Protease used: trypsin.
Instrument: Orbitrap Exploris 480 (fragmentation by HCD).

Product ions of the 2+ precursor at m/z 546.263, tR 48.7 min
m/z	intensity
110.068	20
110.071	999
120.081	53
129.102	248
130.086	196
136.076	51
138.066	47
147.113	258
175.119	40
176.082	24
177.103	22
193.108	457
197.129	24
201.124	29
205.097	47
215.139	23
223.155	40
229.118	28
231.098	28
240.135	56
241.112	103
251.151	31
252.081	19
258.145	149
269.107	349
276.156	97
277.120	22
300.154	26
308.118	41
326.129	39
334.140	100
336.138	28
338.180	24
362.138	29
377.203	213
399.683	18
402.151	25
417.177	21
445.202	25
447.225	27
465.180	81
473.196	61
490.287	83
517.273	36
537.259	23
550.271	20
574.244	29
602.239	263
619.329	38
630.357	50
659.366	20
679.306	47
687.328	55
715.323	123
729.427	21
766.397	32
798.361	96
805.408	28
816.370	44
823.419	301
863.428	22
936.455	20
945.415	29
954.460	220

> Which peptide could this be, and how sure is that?
HMGFEITEK
Confidence: 99%

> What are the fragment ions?
110.071 is H immonium | 269.107 is b2 | 823.419 is y7 | 602.239 is b5 | 147.113 is y1 | 129.102 is y1-H2O | 954.460 is y8 | 377.203 is y3 | 130.086 is y1-NH3 | 258.145 is y2-H2O | 715.323 is b6 | 241.112 is a2 | 334.140 is int GFE | 276.156 is y2 | 798.361 is b7-H2O | 490.287 is y4 | 465.180 is int MGFE | 473.196 is b4 | 687.328 is a6 | 120.081 is F immonium | 205.097 is int GF | 816.370 is b7 | 308.118 is b3-H2O | 326.129 is b3 | 619.329 is y5 | 766.397 is y6 | 945.415 is b8 | 574.244 is a5 | 231.098 is int TE | 336.138 is int MGF | 805.408 is y7-H2O | 447.225 is int GFEI | 445.202 is a4 | 197.129 is int IT-H2O | 537.259 is parent-H2O^2+ | 215.139 is int IT | 277.120 is int FE | 177.103 is int GF-CO | 936.455 is y8-H2O | 399.683 is b7-H2O^2+

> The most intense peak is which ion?
The identity of the m/z 110.071 peak is H immonium: the immonium ion of histidine.

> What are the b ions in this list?
b2, b3, b4, b5, b6, b7 and b8.

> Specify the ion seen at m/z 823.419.
Ion: y7. m/z: 823.419. Corresponds to the last 7 residues (GFEITEK), charge 1+.

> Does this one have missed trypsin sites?
The peptide contains none.